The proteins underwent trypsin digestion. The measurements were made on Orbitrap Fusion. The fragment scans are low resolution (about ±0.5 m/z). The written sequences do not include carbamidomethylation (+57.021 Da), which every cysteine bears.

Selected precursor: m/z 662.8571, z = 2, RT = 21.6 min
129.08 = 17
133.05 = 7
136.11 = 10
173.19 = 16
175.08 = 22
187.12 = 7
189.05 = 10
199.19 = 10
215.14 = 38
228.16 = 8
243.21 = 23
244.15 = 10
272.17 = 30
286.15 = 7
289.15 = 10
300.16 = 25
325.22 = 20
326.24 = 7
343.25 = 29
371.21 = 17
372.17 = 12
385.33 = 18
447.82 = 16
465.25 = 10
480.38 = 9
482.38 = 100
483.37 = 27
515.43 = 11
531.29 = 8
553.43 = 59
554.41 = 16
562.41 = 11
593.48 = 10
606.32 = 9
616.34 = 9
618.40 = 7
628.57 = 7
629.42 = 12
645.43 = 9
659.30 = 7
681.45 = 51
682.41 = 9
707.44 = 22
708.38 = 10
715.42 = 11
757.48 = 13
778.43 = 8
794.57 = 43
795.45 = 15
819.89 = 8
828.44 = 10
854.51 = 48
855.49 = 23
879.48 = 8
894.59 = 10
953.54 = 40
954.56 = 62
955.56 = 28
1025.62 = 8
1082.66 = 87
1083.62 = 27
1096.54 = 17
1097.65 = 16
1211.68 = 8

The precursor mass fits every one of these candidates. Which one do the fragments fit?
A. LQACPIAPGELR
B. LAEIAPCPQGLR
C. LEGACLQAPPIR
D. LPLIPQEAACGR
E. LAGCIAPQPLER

The peptide is LEGACLQAPPIR (C).

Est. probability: 99%
Interpreted peaks: 175.08 (y1), 385.33 (y3), 482.38 (y4), 553.43 (y5), 681.45 (y6), 794.57 (y7), 954.56 (y8), 1025.62 (y9), 1082.66 (y10), 1211.68 (y11), 606.32 (y11(2+)), 243.21 (b2), 300.16 (b3), 371.21 (b4), 531.29 (b5), 465.25 (y4-17), 215.14 (a2), 272.17 (a3), 343.25 (a4), 616.34 (a6), 483.37 (y4 M+1), 554.41 (y5 M+1), 682.41 (y6 M+1), 795.45 (y7 M+1), 955.56 (y8 M+1), 1083.62 (y10 M+1)